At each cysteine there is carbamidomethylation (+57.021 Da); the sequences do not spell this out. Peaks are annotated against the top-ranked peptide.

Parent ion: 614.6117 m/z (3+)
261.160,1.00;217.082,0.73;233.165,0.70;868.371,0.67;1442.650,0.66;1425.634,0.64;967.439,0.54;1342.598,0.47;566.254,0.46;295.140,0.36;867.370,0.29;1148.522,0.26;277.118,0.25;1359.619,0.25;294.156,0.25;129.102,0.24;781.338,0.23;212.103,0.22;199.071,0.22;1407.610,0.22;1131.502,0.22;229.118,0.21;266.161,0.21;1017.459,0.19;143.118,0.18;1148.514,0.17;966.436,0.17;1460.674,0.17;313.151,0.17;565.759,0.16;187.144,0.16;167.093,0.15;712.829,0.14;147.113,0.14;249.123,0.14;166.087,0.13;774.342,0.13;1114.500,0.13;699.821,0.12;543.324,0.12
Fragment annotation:
1148.52  b9+
1359.62  b11+
1460.67  b12+
217.08  y2-H2O+
1017.46  b8-NH3+
1131.50  b9-NH3+
565.76  b9-H2O++
566.25  b9-NH3++
1342.60  b11-NH3+
1442.65  b12-H2O+
295.14  PNT-H2O internal
313.15  PNT internal
Possible peptides:
- QFEHLNHQNPNTFES (confidence 60%)

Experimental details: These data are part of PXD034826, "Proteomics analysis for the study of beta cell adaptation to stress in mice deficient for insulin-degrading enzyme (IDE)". Sample origin: Mus musculus. The sample: strain: NOD; material: pancreatic islets. The peptides come from proteins digested with trypsin. Spectrometer: timsTOF. Processing: isotope clusters collapsed and converted to charge 1; other peaks left as measured.